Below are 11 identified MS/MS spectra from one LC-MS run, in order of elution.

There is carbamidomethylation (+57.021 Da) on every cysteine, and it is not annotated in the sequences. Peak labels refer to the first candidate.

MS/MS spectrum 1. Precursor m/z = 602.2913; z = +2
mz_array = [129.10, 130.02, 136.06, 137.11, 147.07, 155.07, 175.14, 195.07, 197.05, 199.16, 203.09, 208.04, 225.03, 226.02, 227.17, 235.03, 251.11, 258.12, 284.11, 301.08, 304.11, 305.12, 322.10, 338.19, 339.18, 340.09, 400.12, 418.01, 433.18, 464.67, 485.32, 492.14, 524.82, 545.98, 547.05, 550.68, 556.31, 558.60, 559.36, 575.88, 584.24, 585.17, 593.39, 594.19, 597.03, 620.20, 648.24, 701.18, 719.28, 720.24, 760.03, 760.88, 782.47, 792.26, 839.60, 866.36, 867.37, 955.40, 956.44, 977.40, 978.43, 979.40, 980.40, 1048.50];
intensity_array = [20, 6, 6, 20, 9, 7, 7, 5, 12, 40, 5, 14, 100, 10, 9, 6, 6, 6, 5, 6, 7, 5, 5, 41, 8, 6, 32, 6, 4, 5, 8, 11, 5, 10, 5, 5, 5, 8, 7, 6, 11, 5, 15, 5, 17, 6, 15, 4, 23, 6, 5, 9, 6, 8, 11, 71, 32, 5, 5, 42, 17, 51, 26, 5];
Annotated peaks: y1 (175.14); a2 (197.05); b2-NH3 (208.04); b2 (225.03); y2 (304.11); b3 (338.19); y3 (433.18); b4 (485.32); b5 (556.31); y9²⁺ (558.60); prec-H2O²⁺ (593.39); y5 (648.24); y6-H2O (701.18); y6 (719.28); y6 isotope (720.24); y7 (866.36); y7 isotope (867.37); y8 (979.40); y8 isotope (980.40)
Candidates:
1. SHIFATNEER	99%
Share of listed intensity explained: 51%
Cleavages seen: 8 of 9
Observed mass: 1202.568 Da
Order not fixed by the main ion series: T6-N7

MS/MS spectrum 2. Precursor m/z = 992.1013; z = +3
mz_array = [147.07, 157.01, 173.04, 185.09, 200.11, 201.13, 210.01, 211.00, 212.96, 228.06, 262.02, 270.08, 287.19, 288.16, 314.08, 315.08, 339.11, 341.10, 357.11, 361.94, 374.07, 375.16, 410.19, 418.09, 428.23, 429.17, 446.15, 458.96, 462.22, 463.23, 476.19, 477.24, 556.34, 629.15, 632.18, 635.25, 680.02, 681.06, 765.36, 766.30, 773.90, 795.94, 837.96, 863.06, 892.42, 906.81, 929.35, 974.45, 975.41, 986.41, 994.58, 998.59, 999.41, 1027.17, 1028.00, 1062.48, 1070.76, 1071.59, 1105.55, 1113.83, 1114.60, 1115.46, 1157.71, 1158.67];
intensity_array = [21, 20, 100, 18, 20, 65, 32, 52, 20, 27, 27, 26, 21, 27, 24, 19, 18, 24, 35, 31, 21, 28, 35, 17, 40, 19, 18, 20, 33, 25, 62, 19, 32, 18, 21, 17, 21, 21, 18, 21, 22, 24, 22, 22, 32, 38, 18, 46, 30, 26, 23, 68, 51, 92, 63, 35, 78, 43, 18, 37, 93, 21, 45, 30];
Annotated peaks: y1 (147.07); a2 (173.04); b2 (201.13); y2 (262.02); b3-H2O (270.08); b3 (288.16); b4-H2O or y3-H2O (357.11); y3 or b4 (375.16); y7²⁺ (410.19); b5-H2O (428.23); b5 (446.15); y4 (462.22); y15²⁺ (863.06); y16²⁺ (906.81); prec-H2O³⁺ (986.41); y18²⁺ (998.59); y19²⁺ (1027.17); y9 (1062.48); y20²⁺ (1070.76); y21²⁺ (1113.83); y22²⁺ (1157.71)
Candidates:
1. SLSSAQSSSSGPSSSSEEDDSRDIESLDK	99%
Share of listed intensity explained: 42%
Cleavages seen: 15 of 28
Observed mass: 2973.282 Da
Order not fixed by the main ion series: S1-L2, S4-A5, Q6-S7, P12-S13, S15-D20, S21-R22, D23-E25, S26-L27

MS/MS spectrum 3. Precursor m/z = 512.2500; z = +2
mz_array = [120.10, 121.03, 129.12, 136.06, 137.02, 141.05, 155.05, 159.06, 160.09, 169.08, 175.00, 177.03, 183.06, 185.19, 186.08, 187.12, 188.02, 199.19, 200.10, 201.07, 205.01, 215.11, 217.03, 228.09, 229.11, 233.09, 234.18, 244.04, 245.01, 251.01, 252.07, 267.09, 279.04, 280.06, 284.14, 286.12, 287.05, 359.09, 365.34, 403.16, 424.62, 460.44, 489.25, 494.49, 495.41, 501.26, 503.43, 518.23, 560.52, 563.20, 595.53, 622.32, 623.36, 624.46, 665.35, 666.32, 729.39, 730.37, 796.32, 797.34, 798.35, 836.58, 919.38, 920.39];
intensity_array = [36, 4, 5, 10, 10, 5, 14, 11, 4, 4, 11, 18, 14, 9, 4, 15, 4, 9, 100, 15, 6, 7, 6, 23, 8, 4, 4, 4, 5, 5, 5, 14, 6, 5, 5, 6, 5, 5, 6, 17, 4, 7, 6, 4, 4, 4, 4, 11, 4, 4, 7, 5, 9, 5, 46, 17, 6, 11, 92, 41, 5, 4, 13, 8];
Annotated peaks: F immonium (120.10); y1 (175.00); a2 (200.10); b2 (228.09); y2-H2O (286.12); b3 (359.09); y3 (403.16); b4-NH3 (489.25); y4-NH3 (501.26); y4 (518.23); y5 (665.35); y5 isotope (666.32); y6 (796.32); y6 isotope (797.34)
Candidates:
1. NIMFDVER	99%
Share of listed intensity explained: 54%
Cleavages seen: 5 of 7
Observed mass: 1022.485 Da
Order not fixed by the main ion series: N1-I2, V6-E7

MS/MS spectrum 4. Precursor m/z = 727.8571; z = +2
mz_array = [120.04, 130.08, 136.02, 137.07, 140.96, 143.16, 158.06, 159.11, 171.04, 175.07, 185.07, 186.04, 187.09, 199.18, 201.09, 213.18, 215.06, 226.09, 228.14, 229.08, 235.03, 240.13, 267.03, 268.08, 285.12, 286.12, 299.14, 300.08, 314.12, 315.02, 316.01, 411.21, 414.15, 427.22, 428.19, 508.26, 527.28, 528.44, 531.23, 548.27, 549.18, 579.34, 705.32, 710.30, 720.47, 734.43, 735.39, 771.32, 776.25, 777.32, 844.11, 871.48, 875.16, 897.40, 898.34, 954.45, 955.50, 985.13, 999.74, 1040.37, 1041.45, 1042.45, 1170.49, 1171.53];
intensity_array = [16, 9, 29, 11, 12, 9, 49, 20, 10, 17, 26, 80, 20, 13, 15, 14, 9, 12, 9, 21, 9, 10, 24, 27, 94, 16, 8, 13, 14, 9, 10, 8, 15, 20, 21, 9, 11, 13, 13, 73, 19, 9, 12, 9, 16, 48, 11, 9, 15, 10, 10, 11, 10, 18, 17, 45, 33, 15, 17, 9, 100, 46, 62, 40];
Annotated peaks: Y immonium (136.02); a2 (158.06); y1 (175.07); b2 (186.04); b3-H2O (267.03); b3-NH3 (268.08); b3 (285.12); b4 (414.15); y4-NH3 (531.23); y4 (548.27); y4 isotope (549.18); y5 (734.43); y5 isotope (735.39); y6 (897.40); y7 (954.45); y7 isotope (955.50); y8 (1041.45); y8 isotope (1042.45); y9 (1170.49); y9 isotope (1171.53)
Candidates:
1. NAVESGYWPLYR	99%
Share of listed intensity explained: 60%
Cleavages seen: 8 of 11
Observed mass: 1453.700 Da
Order not fixed by the main ion series: N1-A2, P9-Y11

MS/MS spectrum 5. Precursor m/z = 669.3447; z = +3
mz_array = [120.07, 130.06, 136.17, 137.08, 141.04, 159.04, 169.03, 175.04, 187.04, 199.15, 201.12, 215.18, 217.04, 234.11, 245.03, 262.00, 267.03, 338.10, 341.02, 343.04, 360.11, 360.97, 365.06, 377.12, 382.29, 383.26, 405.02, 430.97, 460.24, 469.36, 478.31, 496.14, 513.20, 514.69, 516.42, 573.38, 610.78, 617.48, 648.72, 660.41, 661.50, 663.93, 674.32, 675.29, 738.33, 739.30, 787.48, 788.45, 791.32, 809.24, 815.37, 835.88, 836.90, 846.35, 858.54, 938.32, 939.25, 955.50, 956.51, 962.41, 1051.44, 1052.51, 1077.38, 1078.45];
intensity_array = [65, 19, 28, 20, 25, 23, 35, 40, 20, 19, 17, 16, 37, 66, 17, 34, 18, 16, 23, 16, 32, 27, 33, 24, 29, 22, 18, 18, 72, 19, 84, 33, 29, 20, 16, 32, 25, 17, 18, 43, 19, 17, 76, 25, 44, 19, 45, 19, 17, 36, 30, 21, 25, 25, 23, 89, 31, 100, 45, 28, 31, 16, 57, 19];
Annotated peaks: y1 (175.04); y2-NH3 (245.03); y2 (262.00); y4 (460.24); y9²⁺ (478.31); y5 (573.38); b11²⁺ (610.78); y6 (674.32); y6 isotope (675.29); b6 (738.33); b6 isotope (739.30); y7 (787.48); y7 isotope (788.45); b7-H2O (791.32); b7 (809.24); y8 (858.54); b8 (938.32); b8 isotope (939.25); y9 (955.50); y9 isotope (956.51); b9 (1051.44); b9 isotope (1052.51)
Candidates:
1. DHEINEAELPALTLPTSR	99%
Share of listed intensity explained: 46%
Cleavages seen: 11 of 17
Observed mass: 2005.012 Da
Order not fixed by the main ion series: D1-E6, P15-T16

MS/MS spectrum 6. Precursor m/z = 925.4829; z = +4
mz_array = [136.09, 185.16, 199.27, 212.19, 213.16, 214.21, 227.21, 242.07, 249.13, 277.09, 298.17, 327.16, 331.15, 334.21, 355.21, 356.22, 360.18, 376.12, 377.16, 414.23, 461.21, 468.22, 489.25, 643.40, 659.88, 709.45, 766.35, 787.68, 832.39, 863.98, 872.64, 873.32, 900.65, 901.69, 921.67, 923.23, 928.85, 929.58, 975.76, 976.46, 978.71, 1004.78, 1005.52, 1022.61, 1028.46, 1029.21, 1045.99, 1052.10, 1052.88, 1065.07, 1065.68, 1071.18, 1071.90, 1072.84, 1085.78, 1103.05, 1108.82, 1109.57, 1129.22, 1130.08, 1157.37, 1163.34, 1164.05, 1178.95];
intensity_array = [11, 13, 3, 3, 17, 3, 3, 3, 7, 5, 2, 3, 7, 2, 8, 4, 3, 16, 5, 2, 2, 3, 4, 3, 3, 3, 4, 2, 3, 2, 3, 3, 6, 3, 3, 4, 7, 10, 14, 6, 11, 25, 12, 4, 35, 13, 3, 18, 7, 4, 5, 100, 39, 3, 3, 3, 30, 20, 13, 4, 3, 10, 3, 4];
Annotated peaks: Y immonium (136.09); a2 (185.16); b2 (213.16); y6²⁺ (355.21); b3 (376.12); b3 isotope (377.16); b4 (489.25); y11²⁺ (659.88); b9 (832.39); b18²⁺ (872.64); y28³⁺ (975.76); y18²⁺ (978.71); y29³⁺ (1004.78); y19²⁺ or y30³⁺ (1028.46); y31³⁺ (1052.10); y32³⁺ (1071.18); y20²⁺ (1085.78); y33³⁺ (1108.82); y21²⁺ (1129.22); y34³⁺ (1163.34)
Candidates:
1. VLYLGAASGTSVSHVSDVVGPEGVVYAVEFSHRPGR	99%
Share of listed intensity explained: 59%
Cleavages seen: 12 of 35
Observed mass: 3697.902 Da
Order not fixed by the main ion series: V1-L2, T10-V15, D17-V18, V19-V25, Y26-F30, S31-R36

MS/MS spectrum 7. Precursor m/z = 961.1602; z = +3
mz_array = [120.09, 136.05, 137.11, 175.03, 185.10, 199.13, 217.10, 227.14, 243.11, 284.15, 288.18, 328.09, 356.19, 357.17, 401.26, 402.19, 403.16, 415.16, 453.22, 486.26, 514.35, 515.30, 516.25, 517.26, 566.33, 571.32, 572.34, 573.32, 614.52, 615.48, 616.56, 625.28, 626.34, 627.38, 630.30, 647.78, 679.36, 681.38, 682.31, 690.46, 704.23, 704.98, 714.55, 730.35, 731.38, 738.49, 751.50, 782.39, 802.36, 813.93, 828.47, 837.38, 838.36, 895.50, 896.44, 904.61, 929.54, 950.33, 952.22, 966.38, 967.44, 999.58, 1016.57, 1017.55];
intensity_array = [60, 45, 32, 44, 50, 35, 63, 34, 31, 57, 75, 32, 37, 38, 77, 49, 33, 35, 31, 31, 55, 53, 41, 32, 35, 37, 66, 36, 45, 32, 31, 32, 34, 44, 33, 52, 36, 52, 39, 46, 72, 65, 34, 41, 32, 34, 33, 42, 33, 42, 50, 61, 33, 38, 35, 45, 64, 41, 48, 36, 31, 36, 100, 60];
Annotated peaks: y1 (175.03); y2 (288.18); y3 (401.26); y4 (514.35); y5 (627.38); b12²⁺ (647.78); b13²⁺ (704.23); y6 (714.55); y7 (828.47); b8 (837.38); b8 isotope (838.36); y8 (929.54); y17²⁺ (966.38); y9 (1016.57); y9 isotope (1017.55)
Candidates:
1. GDNHISNVLDDNLLESESTNSLLLLR	99%
Share of listed intensity explained: 30%
Cleavages seen: 13 of 25
Observed mass: 2880.459 Da
Order not fixed by the main ion series: G1-V8, D10-N12, L14-E17

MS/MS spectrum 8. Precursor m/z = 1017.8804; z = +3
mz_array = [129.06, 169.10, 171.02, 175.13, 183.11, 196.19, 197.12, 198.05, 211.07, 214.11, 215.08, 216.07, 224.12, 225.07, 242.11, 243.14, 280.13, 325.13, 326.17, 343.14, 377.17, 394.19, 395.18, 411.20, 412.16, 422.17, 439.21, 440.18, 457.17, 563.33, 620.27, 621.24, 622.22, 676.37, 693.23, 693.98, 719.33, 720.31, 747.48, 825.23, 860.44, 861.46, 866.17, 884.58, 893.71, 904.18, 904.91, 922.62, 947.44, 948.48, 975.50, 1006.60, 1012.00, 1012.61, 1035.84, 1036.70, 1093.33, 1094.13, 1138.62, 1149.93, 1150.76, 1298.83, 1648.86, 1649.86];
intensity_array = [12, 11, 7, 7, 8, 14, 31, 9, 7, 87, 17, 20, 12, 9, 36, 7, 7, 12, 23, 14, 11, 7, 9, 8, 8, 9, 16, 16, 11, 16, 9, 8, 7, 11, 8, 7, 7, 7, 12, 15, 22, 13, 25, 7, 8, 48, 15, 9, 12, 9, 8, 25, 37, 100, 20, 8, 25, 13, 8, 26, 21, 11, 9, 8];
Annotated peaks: y1 (175.13); a2 (214.11); b2-H2O (224.12); b2 (242.11); b3-H2O (325.13); b3-NH3 (326.17); b3 (343.14); b4-H2O (439.21); b4-NH3 (440.18); b4 (457.17); y5 (563.33); y6 (676.37); y7 (747.48); y16²⁺ (825.23); y8 (860.44); y8 isotope (861.46); y17-H2O²⁺ (884.58); y17²⁺ (893.71); y26³⁺ (904.18); y9 (975.50); prec-H2O³⁺ (1012.00); y20²⁺ (1035.84); y21²⁺ (1093.33); y10 (1138.62); y22²⁺ (1149.93); y16 (1648.86); y16 isotope (1649.86)
Candidates:
1. QITNPTVLDNLGHPVSGGLYDLALGAFLR	99%
Share of listed intensity explained: 51%
Cleavages seen: 15 of 28
Observed mass: 3050.619 Da
Order not fixed by the main ion series: Q1-I2, P5-V7, N10-G12, P14-L19, G25-L28

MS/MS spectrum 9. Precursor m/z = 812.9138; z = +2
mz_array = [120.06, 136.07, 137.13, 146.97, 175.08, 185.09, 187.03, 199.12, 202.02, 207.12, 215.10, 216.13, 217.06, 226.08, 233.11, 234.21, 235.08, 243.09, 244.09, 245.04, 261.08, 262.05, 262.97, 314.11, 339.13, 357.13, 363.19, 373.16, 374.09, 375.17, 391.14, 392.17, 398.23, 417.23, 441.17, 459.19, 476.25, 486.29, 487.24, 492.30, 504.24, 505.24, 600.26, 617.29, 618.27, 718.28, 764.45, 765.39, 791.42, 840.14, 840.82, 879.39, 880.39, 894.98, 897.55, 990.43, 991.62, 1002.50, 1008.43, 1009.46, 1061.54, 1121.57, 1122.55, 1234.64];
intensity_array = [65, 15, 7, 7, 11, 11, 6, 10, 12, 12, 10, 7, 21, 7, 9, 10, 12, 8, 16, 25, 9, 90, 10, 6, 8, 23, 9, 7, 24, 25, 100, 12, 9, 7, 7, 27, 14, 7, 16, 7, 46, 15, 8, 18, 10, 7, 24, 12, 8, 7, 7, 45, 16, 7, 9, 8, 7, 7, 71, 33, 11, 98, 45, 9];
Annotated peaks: y1 (175.08); a2 (234.21); b2-H2O or y2-H2O (244.09); b2-NH3 (245.04); b2 or y2 (262.05); y3-H2O (357.13); a3 (363.19); b3-H2O (373.16); b3-NH3 (374.09); y3 (375.17); b3 (391.14); b3 isotope (392.17); a4 (476.25); b4-NH3 or y4-NH3 (487.24); y4 or b4 (504.24); b5-NH3 or y5-NH3 (600.26); y5 or b5 (617.29); a6 (718.28); y6 (764.45); y6 isotope (765.39); y7 (879.39); y7 isotope (880.39); b8-H2O or y8-H2O (990.43); y8 (1008.43); y8 isotope (1009.46); y9 (1121.57); y9 isotope (1122.55); y10 (1234.64)
Candidates:
1. FNEILEDFLELSR	95%
Share of listed intensity explained: 67%
Cleavages seen: 7 of 12
Observed mass: 1623.813 Da
Order not fixed by the main ion series: F1-E3, F8-E10, L11-S12

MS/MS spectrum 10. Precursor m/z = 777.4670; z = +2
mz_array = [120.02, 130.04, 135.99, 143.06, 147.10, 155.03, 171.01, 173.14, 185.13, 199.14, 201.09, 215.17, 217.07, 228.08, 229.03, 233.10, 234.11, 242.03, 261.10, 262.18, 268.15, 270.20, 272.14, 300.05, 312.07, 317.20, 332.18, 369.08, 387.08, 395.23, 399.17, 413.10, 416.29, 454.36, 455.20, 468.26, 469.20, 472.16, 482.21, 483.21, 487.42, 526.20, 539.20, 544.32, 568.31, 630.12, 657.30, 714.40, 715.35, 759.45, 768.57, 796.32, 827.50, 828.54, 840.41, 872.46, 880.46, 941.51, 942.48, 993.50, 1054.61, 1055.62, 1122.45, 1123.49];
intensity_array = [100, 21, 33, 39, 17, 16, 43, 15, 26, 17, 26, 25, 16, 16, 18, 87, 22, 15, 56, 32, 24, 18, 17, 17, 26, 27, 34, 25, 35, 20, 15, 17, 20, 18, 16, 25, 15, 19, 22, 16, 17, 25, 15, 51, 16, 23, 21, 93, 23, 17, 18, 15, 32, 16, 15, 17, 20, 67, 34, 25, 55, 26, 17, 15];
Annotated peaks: y1-NH3 (130.04); a2 (143.06); y1 (147.10); b2 (171.01); a3 (272.14); b3 (300.05); y3 (317.20); b4-H2O (369.08); b4 (387.08); y4-NH3 (399.17); y4 (416.29); a5 (472.16); b5-H2O (482.21); y5 (487.42); y6-H2O (526.20); y6 (544.32); y7 (657.30); y8 (714.40); y8 isotope (715.35); prec-H2O²⁺ (768.57); y9 (827.50); y9 isotope (828.54); b8 (840.41); b9-NH3 (880.46); y10 (941.51); y10 isotope (942.48); b10-NH3 (993.50); y11 (1054.61); y11 isotope (1055.62)
Candidates:
1. GLESLLNIGLGAVGLK	99%
Share of listed intensity explained: 49%
Cleavages seen: 13 of 15
Observed mass: 1552.919 Da
Order not fixed by the main ion series: G1-L2, G14-L15

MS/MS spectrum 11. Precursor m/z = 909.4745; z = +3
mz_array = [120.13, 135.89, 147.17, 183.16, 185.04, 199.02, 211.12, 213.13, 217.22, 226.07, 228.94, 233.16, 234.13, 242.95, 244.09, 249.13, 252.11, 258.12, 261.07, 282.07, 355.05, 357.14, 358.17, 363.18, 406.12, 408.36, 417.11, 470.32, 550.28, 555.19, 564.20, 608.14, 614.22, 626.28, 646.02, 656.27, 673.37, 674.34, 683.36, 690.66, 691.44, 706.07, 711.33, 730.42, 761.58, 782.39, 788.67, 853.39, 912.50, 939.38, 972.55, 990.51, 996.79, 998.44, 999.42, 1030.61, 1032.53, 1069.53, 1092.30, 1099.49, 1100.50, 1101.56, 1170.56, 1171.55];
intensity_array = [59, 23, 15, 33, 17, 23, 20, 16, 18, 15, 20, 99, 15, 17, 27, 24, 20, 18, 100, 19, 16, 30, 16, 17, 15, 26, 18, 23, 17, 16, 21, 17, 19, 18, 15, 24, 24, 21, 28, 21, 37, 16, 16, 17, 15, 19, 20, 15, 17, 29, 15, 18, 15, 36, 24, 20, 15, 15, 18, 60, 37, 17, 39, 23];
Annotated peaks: F immonium (120.13); y1 (147.17); a2 (233.16); y9²⁺ (550.28); y5 (683.36); y6 (782.39); b9-H2O (972.55); b9 (990.51); y8 (998.44); y8 isotope (999.42); y9 (1099.49); y9 isotope (1100.50); y10 (1170.56); y10 isotope (1171.55)
Candidates:
1. FIFPATSLLQNNPIATSEVYELMK	90%
Share of listed intensity explained: 31%
Cleavages seen: 7 of 23
Observed mass: 2725.402 Da
Order not fixed by the main ion series: F1-L9, Q10-I14, S17-E18, Y20-M23

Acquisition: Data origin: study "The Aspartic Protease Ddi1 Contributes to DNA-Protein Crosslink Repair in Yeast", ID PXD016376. The sample was sourced from Saccharomyces cerevisiae. Conditions of this sample: material: chromatin fraction. For digestion, trypsin was used. Data were collected with HCD fragmentation on Orbitrap Fusion. Fragments were measured at unit resolution, so match them within 0.5 m/z.